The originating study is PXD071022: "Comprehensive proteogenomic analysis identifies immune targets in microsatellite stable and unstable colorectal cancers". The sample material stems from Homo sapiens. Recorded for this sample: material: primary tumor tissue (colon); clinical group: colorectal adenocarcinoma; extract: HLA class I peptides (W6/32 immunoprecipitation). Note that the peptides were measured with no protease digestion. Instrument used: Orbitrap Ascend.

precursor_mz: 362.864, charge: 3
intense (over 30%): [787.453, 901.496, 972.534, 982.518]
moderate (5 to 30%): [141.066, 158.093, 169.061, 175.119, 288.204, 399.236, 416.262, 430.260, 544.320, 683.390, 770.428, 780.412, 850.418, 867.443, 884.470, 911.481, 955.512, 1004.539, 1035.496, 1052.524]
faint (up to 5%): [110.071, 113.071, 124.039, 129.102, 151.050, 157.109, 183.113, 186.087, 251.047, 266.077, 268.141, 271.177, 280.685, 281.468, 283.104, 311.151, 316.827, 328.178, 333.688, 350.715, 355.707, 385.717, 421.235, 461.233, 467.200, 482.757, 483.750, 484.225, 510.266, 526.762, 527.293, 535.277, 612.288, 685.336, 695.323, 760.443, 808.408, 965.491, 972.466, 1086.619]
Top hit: NANSRQQIR
Conf.: 99%
Modifications: none
Calculated monoisotopic mass: 1085.5690 Da
Explained intensity: 52%
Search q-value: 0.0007
Species: Homo sapiens
Stretches of unproven order: none
Explained peaks:
y1-H2O: 157.109
a2: 158.093
b2-NH3: 169.061
y1: 175.119
b2: 186.087
y2-NH3: 271.177
b3-NH3: 283.104
y2: 288.204
y5^2: 350.715
y6-NH3^2: 385.717
y3-NH3: 399.236
y3: 416.262
y4-NH3: 527.293
y4: 544.320
y5-NH3: 683.390
y6-NH3: 770.428
y6: 787.453
y7-NH3: 884.470
y7: 901.496
y8-NH3: 955.512
y8: 972.534